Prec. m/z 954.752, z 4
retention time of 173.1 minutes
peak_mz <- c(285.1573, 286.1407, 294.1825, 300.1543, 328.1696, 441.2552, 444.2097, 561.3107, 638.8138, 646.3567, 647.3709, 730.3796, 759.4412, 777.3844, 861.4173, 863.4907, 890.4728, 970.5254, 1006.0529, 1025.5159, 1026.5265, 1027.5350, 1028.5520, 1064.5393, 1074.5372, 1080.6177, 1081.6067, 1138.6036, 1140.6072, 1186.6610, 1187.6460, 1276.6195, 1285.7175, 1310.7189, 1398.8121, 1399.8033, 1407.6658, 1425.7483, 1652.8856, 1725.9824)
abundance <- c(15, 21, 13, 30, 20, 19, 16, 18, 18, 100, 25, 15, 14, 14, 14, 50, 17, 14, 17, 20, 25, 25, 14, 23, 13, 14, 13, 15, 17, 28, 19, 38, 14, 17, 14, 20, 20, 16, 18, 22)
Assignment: NLGFDPLKDFEMVGEIADVPMVLVGNKQLPPASFK - probable
Modified residues: none
Bond coverage: 13 of 34
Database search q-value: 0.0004
Protein match: Extra-cytoplasmic Solute Receptor (bug, Q1LS60)
Species: Cupriavidus metallidurans
Marked peaks: 294.1825 -> y2; 646.3567 -> y6; 759.4412 -> y7; 1186.6610 -> y11; 1285.7175 -> y12; 1398.8121 -> y13; 1725.9824 -> y16; 863.4907 -> y16^2; 970.5254 -> y18^2; 647.3709 -> y18^3; 1006.0529 -> y19^2; 890.4728 -> y25^3; 285.1573 -> b3; 1276.6195 -> b11; 638.8138 -> b11^2; 1407.6658 -> b12; 286.1407 -> internal VGE; 300.1543 -> internal GEI; 328.1696 -> internal VPM; 441.2552 -> internal PMVL; 730.3796 -> internal PLKDFE; 1399.8033 -> y13 iso1

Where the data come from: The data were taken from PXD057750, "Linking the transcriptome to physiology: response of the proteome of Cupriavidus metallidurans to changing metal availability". Organism of origin: Cupriavidus metallidurans CH34. Sample details: medium: Tris-buffered mineral salt medium with sodium gluconate. enzyme=trypsin. Instrument: Orbitrap Exploris 480, HCD.